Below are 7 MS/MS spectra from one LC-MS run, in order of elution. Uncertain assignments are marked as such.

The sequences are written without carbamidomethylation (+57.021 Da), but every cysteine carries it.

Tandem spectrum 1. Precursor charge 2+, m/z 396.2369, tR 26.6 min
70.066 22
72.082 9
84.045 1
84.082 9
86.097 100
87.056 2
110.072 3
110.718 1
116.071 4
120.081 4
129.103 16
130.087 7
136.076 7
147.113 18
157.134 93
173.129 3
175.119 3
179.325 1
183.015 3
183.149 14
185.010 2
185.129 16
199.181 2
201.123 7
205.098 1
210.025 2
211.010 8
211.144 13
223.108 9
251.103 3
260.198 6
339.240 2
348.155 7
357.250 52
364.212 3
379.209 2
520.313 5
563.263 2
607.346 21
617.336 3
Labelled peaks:
m/z 147.113: y_1 +K
m/z 260.198: y_2 +L
m/z 357.250: y_3 +P
m/z 520.313: y_4 +Y
m/z 607.346: y_5 +S
m/z 185.129: b_2 +AL
m/z 129.103: y_1-H2O
m/z 130.087: y_1-NH3
m/z 339.240: y_3-H2O
m/z 157.134: a_2
m/z 173.129: internal-LS-CO
m/z 183.149: internal-PL-CO
m/z 201.123: internal-LS
m/z 211.144: internal-PL
m/z 223.108: internal-SY-CO
m/z 251.103: internal-SY
m/z 348.155: internal-SYP
m/z 70.066: immonium P
m/z 84.082: immonium K-NH3
m/z 86.097: immonium L/I
m/z 136.076: immonium Y
Peptide candidates: {"ALSYPLK": 0.99}
Elemental formula: C38H62N8O10
Theoretical neutral mass: 790.4589 Da
Stretches of unproven order: A1-L2

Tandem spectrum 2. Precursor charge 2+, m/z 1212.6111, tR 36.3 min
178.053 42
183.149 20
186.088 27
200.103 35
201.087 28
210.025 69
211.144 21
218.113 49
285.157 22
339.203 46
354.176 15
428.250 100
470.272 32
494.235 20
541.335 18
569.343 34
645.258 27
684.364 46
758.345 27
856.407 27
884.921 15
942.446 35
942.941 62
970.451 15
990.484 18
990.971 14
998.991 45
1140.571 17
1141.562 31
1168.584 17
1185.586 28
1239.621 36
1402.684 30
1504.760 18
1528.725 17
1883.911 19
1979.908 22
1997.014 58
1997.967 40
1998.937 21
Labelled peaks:
m/z 218.113: y_2 +QA
m/z 428.250: y_4 +PI
m/z 541.335: y_5 +I
m/z 1185.586: y_10
m/z 470.272: b_5
m/z 569.343: b_6 +V
m/z 684.364: b_7 +D
m/z 856.407: b_9 +GD
m/z 970.451: b_10 +N
m/z 1140.571: b_12 +GI
m/z 1239.621: b_13 +V
m/z 1402.684: b_14 +Y
m/z 884.921: b_17 2+ +THQ
m/z 1883.911: b_18 +D
m/z 942.446: b_18 2+
m/z 998.991: b_19 2+ +I
m/z 200.103: y_2-H2O
m/z 201.087: y_2-NH3
m/z 1168.584: y_10-NH3
m/z 354.176: b_4-NH3
m/z 1979.908: b_19-NH3
m/z 990.484: b_19-NH3 2+
m/z 183.149: internal-IP-CO
m/z 186.088: internal-GQ
m/z 211.144: internal-IP
m/z 285.157: internal-GQV
m/z 339.203: internal-PIQ
m/z 494.235: internal-HQDI
m/z 942.941: b_18 2+ 13C
Peptide candidates: {"GKGQVVDGDNGIVYTHQDIPIQA": 0.99}
Elemental formula: C105H166N30O36
Theoretical neutral mass: 2423.2081 Da
Stretches of unproven order: G1-V5, G8-D9, G11-I12, T15-Q17, P20-I21, Q22-A23

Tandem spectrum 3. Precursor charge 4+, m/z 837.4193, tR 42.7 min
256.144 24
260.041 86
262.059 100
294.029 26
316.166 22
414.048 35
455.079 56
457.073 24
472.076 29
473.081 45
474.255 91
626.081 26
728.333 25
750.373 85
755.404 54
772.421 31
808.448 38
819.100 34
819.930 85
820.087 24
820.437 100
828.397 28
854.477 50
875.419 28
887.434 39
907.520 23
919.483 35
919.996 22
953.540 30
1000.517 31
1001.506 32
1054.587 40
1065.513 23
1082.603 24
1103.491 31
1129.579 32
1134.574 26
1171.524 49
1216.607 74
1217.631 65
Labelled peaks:
m/z 755.404: y_7
m/z 854.477: y_8 +V
m/z 953.540: y_9 +V
m/z 1054.587: y_10 +T
m/z 1217.631: y_11 +Y
m/z 1065.513: b_19 2+
m/z 316.166: b_3-H2O
m/z 875.419: b_16-H2O 2+
Peptide candidates: {"FSVNGKPIYHFMGTSTFSQYTVVHDVSVAK": 0.60, "another sequence or form": 0.40}

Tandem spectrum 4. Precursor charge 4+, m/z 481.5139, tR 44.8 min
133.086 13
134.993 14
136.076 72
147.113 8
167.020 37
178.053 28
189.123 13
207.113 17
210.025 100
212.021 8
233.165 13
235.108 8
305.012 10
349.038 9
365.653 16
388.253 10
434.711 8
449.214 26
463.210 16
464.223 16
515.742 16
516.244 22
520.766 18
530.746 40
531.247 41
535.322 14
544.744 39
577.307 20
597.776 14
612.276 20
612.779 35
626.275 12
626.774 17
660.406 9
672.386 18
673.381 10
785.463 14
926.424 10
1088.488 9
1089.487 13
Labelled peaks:
m/z 147.113: y_1 +K
m/z 388.253: y_4 +AGL
m/z 535.322: y_5 +F
m/z 672.386: y_6 +H
m/z 785.463: y_7 +I
m/z 673.381: y_12 2+
m/z 233.165: a_2
Peptide candidates: {"IFSETKFDAVIHFAGLK": 0.90}
Elemental formula: C92H139N21O24
Theoretical neutral mass: 1922.0302 Da
Stretches of unproven order: I1-T5, K6-V10, A14-L16

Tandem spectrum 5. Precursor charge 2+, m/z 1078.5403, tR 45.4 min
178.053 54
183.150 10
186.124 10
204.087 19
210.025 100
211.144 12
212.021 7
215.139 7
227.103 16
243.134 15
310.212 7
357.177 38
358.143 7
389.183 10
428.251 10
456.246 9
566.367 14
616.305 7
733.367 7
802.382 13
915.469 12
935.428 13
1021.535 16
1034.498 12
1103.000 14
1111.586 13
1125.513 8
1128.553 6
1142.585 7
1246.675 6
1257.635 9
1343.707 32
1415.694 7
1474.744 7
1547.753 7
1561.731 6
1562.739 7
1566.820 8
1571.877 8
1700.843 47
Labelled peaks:
m/z 733.367: y_7
m/z 935.428: y_9 +SD
m/z 1034.498: y_10 +V
m/z 1343.707: y_13 +PLV
m/z 1474.744: y_14 +M
m/z 1700.843: y_16 +PE
m/z 243.134: b_2 +IE
m/z 357.177: b_3 +N
m/z 456.246: b_4 +V
m/z 428.251: y_4-H2O
m/z 215.139: a_2
m/z 310.212: internal-PLV
m/z 358.143: internal-PEM
Peptide candidates: {"IENVPEMPLVVSDSAEAVEK": 0.99}
Elemental formula: C93H154N22O34S
Theoretical neutral mass: 2155.0719 Da
Stretches of unproven order: I1-E2, P5-E6, P8-V10, S12-D13, S14-K20

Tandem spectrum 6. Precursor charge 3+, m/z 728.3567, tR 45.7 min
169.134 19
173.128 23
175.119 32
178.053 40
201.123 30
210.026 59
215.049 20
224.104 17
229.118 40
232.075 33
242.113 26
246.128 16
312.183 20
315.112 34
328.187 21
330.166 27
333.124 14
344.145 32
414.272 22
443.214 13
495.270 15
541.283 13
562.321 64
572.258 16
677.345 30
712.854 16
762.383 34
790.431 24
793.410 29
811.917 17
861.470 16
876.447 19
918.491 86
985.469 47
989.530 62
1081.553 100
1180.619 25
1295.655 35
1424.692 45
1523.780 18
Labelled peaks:
m/z 175.119: y_1 +R
m/z 312.183: y_2 +H
m/z 562.321: y_4 +HI
m/z 677.345: y_5 +D
m/z 790.431: y_6 +I
m/z 861.470: y_7 +A
m/z 918.491: y_8 +G
m/z 1081.553: y_9 +Y
m/z 541.283: y_9 2+
m/z 1180.619: y_10 +V
m/z 1295.655: y_11 +D
m/z 1424.692: y_12 +E
m/z 712.854: y_12 2+
m/z 1523.780: y_13 +V
m/z 762.383: y_13 2+
m/z 811.917: y_14 2+ +V
m/z 876.447: y_15 2+ +E
m/z 232.075: b_2 +AC
m/z 333.124: b_3 +T
m/z 315.112: b_3-H2O
m/z 173.128: internal-TV-CO
m/z 201.123: internal-TV
m/z 229.118: internal-VE
m/z 328.187: internal-VEV
m/z 330.166: internal-TVE
m/z 344.145: internal-VED
m/z 443.214: internal-VVED
Peptide candidates: {"ACTVEVVEDVYGAIDHIHR": 0.99}
Elemental formula: C94H147N27O31S
Theoretical neutral mass: 2182.0477 Da
Stretches of unproven order: A1-C2, H16-I17

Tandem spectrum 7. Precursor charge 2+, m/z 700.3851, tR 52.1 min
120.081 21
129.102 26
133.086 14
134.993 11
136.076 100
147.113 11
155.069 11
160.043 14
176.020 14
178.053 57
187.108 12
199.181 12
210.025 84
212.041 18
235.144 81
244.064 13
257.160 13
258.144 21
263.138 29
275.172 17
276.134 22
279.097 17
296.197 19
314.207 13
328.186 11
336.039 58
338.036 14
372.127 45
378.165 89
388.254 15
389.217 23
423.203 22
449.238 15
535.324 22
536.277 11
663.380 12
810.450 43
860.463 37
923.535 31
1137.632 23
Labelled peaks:
m/z 147.113: y_1 +K
m/z 275.172: y_2 +Q
m/z 388.254: y_3 +I
m/z 535.324: y_4 +F
m/z 663.380: y_5 +Q
m/z 810.450: y_6 +F
m/z 923.535: y_7 +I
m/z 1137.632: y_9 +DV
m/z 263.138: b_2 +VY
m/z 378.165: b_3 +D
m/z 129.102: y_1-H2O
m/z 257.160: y_2-H2O
m/z 258.144: y_2-NH3
m/z 235.144: a_2
m/z 276.134: internal-FQ
m/z 279.097: internal-YD
m/z 328.186: internal-DVI
m/z 389.217: internal-IFQ
m/z 423.203: internal-FQF
m/z 120.081: immonium F
m/z 136.076: immonium Y
Peptide candidates: {"VYDVIFQFIQK": 0.99}
Elemental formula: C69H102N14O17
Theoretical neutral mass: 1398.7547 Da
Protein's organism: Arabidopsis thaliana
Stretches of unproven order: V1-Y2

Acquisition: Sample species: Arabidopsis thaliana. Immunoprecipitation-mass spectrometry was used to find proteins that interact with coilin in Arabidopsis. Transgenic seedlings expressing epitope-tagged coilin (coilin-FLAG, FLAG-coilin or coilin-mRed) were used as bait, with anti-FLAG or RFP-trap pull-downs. Recorded for this sample: strain: Col-0; material: seedlings; time: 2 weeks old. Digestion: trypsin. Measured on Q Exactive (HCD).